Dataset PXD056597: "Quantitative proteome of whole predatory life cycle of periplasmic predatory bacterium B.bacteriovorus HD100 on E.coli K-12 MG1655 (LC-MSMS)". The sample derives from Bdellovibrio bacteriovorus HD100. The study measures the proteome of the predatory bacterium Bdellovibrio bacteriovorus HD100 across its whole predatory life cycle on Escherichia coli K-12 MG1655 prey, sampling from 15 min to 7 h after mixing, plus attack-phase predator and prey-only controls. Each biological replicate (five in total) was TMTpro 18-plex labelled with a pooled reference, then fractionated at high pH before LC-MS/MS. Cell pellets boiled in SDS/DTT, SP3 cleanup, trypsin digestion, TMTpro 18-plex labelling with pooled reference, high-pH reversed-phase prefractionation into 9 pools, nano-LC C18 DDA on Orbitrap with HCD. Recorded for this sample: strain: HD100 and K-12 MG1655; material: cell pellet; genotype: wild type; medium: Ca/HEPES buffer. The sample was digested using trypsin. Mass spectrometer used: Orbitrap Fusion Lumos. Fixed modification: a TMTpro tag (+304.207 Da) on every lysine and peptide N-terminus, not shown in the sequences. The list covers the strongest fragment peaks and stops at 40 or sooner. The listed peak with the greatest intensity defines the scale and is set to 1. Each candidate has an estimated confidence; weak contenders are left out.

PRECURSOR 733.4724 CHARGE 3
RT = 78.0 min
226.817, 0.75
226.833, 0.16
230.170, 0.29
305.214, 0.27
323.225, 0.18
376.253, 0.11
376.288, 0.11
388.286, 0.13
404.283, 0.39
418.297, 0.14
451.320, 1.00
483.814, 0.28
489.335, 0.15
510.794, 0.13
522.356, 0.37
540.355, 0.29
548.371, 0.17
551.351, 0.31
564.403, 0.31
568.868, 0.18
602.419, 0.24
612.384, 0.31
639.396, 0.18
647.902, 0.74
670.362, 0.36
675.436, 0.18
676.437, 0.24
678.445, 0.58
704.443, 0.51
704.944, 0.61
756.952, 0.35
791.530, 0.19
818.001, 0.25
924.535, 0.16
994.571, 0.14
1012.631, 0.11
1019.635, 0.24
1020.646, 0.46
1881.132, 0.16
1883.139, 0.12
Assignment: TKGAIGSALLNLK [0.99]
Molecular formula: C81[13C]21H179N19[15N]6O26; Theoretical neutral mass: 2197.3980 Da; Backbone bonds with an ion: 9 of 12; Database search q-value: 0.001; Organism: Bdellovibrio bacteriovorus; Order not fixed by the main ion series: T1-A4
What each peak is: 451.320 (y_1); 647.902 (b_8(2+)); 704.944 (b_9(2+) M+1); 678.445 (y_3); 704.443 (b_9(2+)); 564.403 (y_2); 612.384 (b_7(2+)); 551.351 (y_8-18(2+)); 540.355 (b_5(2+)); 483.814 (b_4(2+)); 305.214 (whole tag); 818.001 (b_11(2+)); 791.530 (y_4); 568.868 (b_6(2+))